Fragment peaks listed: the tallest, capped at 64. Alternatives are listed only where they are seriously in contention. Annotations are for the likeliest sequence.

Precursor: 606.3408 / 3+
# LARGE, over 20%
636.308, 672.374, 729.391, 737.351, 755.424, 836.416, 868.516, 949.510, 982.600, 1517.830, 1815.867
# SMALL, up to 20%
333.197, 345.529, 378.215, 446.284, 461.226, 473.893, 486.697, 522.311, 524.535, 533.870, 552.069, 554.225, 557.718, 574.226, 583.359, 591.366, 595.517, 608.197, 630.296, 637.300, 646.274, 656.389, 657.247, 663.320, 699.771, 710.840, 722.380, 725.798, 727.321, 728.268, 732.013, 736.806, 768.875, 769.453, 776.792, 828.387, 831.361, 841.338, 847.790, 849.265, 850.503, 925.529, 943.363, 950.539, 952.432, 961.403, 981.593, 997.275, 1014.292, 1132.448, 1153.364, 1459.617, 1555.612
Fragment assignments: 636.308 -> y5, 737.351 -> y6 +T, 836.416 -> y7 +V, 949.510 -> y8 +I, 755.424 -> b7, 378.215 -> b7^2, 868.516 -> b8 +L, 981.593 -> b9 +I, 591.366 -> b11^2 +VT, 850.503 -> b8-H2O
Interpretation: VLKEDGLLIVTTWSDK
Confidence: 90%
Precursor mass error: +1.3 ppm
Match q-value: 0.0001
Measured neutral mass: 1816.001 Da
Order taken from the database: V1-L7, T12-K16

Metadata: Source organism: Phytophthora nicotianae. Sample conditions: material: zoospore flagella membrane fraction; time: zoospore stage; medium: V8 liquid medium, then 2% water agar for 7 days, zoospores released in water; extract: membrane-enriched (Mem-PER), SDS-PAGE gel band in-gel tryptic digest. The sample was digested using trypsin. Instrument used: timsTOF Pro.